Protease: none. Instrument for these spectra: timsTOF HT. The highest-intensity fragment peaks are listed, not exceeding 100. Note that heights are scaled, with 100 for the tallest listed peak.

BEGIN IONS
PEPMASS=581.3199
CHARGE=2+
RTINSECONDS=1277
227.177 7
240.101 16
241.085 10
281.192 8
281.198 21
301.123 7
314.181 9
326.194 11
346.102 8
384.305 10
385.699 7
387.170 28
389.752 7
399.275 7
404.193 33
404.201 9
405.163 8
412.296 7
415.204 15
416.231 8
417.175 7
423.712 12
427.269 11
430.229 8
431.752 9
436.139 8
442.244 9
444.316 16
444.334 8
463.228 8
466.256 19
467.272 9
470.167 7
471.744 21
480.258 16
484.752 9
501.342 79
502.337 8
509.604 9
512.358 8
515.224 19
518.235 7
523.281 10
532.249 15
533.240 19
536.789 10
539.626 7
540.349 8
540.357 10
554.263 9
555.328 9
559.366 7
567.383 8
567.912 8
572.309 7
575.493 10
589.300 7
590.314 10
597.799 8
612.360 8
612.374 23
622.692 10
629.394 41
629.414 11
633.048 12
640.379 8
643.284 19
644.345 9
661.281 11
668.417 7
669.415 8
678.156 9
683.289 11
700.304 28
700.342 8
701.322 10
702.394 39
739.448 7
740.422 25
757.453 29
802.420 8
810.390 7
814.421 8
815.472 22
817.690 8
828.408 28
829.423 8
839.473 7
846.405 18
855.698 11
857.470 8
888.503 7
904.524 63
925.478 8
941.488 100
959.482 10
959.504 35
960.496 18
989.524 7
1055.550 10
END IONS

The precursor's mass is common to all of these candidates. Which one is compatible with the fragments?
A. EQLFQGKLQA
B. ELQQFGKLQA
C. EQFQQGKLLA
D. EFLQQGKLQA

C - EQFQQGKLLA. The counts of b and y ions that match are 2 for A, 1 for B, 12 for C and 1 for D.

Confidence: very strong, 99%
Fragment assignments: {"444.316": "y4", "501.342": "y5 +G", "629.394": "y6 +Q", "757.453": "y7 +Q", "904.524": "y8 +F", "533.240": "b4", "661.281": "b5 +Q", "846.405": "b7 +GK", "423.712": "b7++", "959.504": "b8 +L", "480.258": "b8++", "536.789": "b9++ +L", "612.374": "y6-NH3", "740.422": "y7-NH3", "240.101": "b2-H2O", "241.085": "b2-NH3", "387.170": "b3-H2O", "515.224": "b4-H2O", "643.284": "b5-H2O", "700.304": "b6-H2O", "828.408": "b7-H2O", "941.488": "b8-H2O", "471.744": "b8-NH3++", "1055.550": "b9-NH3", "572.309": "parent-H2O++", "227.177": "int(LL)", "314.181": "int(QGK)", "404.193": "int(QFQ)", "427.269": "int(QGKL)", "532.249": "int(QFQQ)"}